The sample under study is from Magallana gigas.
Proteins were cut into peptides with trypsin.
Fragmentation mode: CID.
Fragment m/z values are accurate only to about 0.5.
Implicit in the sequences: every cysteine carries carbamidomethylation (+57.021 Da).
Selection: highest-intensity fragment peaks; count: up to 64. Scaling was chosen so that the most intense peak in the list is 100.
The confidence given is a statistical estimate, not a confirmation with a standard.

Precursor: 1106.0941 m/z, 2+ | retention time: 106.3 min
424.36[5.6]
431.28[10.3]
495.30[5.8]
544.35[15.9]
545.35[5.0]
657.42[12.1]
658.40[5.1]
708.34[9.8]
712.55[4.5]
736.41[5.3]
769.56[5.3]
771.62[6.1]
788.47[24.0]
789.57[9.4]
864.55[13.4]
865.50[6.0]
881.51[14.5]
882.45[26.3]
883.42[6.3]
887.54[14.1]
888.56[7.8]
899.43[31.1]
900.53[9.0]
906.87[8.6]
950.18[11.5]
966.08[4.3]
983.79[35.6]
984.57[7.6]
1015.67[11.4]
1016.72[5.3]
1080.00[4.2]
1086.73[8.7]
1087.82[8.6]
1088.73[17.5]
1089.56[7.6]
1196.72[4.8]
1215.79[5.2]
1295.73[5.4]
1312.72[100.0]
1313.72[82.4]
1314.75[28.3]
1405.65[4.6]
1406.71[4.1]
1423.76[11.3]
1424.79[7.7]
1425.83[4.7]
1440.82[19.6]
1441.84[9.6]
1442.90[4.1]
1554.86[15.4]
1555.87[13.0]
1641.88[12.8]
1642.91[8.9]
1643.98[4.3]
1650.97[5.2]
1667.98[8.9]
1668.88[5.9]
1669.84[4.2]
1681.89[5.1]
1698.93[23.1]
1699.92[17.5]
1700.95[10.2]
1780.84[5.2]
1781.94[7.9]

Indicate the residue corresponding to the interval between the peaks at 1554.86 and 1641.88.
The residue matching the gap of 87.02 is serine (S), residue mass 87.03.

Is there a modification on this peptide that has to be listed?
Negative.

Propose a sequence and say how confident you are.
1. LGAASLGSNQPEAQVMIINAVK, probability 0.99

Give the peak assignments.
{"1312.72": "y12", "1313.72": "y12 M+1", "899.43": "b10", "882.45": "b10-NH3", "788.47": "y7", "1698.93": "y16", "1440.82": "y13", "1699.92": "y16 M+1", "544.35": "y5", "1554.86": "y14", "881.51": "b10-H2O", "887.54": "y8", "1555.87": "y14 M+1", "1641.88": "y15", "657.42": "b8 or y6", "950.18": "y18++", "1015.67": "y9", "1423.76": "b15", "431.28": "y4", "1441.84": "y13 M+1", "789.57": "y7 M+1", "900.53": "b10 M+1", "1642.91": "y15 M+1", "1667.98": "b17", "1086.73": "y10", "888.56": "y8 M+1", "1424.79": "b15 M+1", "883.42": "b10-NH3 M+1", "1668.88": "b17 M+1", "495.30": "b6-H2O", "1295.73": "y12-NH3", "1016.72": "y9 M+1", "1215.79": "y11", "1650.97": "b17-NH3", "1780.84": "b18", "1681.89": "y16-NH3", "545.35": "y5 M+1", "1196.72": "b13", "1405.65": "b15-H2O"}

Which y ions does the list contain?
y4, y5, y7, y8, y9, y10, y11, y12, y13, y14, y15, y16 and y18.

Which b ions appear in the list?
b10, b13, b15, b17 and b18.